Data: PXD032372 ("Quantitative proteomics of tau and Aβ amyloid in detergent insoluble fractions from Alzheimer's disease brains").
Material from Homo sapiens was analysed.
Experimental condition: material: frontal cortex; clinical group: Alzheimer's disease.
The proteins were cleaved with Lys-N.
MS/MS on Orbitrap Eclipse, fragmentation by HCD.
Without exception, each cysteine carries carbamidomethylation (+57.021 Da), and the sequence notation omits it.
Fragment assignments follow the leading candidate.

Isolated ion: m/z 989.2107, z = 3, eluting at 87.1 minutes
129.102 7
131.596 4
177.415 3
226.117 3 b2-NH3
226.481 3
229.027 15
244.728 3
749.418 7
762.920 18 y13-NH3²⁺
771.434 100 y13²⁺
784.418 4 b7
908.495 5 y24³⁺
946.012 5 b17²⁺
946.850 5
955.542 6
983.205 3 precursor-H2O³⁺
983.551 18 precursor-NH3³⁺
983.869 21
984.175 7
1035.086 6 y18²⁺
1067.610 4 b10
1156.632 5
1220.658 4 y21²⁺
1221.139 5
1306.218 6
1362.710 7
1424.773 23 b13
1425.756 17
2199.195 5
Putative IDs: {"KNLGLEELGIELDPRGRIPVNTRFQT": "tentative"}
Neutral mass: 2964.610 Da